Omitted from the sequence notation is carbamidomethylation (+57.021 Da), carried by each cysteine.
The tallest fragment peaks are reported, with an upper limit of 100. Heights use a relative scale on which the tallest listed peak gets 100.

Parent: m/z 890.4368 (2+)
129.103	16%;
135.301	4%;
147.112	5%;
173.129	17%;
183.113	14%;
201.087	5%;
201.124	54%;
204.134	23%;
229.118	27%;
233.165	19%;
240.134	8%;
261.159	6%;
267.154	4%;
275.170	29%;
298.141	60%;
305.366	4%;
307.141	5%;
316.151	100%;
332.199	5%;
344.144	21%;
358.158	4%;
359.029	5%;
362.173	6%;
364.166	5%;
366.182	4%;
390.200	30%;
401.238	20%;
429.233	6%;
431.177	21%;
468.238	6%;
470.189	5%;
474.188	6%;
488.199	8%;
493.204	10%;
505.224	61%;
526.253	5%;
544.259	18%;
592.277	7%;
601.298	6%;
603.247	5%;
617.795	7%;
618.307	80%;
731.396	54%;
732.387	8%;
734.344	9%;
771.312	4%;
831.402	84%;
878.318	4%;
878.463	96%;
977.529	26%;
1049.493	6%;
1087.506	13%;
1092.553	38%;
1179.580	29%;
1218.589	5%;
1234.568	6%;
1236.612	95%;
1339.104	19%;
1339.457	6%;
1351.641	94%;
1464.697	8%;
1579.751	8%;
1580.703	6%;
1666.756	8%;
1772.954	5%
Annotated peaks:
- 129.103: y1-H2O
- 147.112: y1
- 173.129: a2
- 183.113: b2-H2O
- 201.124: b2
- 204.134: y2
- 229.118: internal DL
- 233.165: internal FL-CO
- 261.159: internal FL
- 275.170: y3
- 298.141: b3-H2O
- 316.151: b3
- 344.144: internal DLD
- 362.173: internal DVF
- 390.200: y4
- 401.238: a4
- 429.233: b4
- 431.177: internal SDLD
- 488.199: y5-NH3
- 505.224: y5
- 526.253: b5-H2O
- 544.259: b5
- 618.307: y6
- 731.396: y7
- 878.463: y8
- 977.529: y9
- 1049.493: b10
- 1092.553: y10
- 1179.580: y11
- 1218.589: y12-H2O
- 1236.612: y12
- 1351.641: y13
- 1464.697: y14
- 1579.751: y15
- 1666.756: y16
Call: LSDLDGSDVFLLDDAGK (very high)
PTMs: none; Calculated mass: 1778.8574 Da; Error: +0.9 ppm; Matched intensity: 81%; Bond coverage: 16 of 16; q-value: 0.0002; Protein's organism: Verticillium dahliae; Neutral mass: 1778.859 Da; Residues the ladder does not order: none

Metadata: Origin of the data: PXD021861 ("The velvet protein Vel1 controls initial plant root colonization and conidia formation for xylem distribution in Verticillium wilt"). The specimen is from Verticillium dahliae JR2. Sample conditions: strain: JR2; material: mycelium; medium: potato dextrose medium; time: 72 h growth; extract: GFP-Trap affinity pull-down. Cleavage enzyme: trypsin. Tandem mass spectra were obtained on Q Exactive HF. Fragment peaks have been charge-reduced to 1+ wherever their charge could be determined.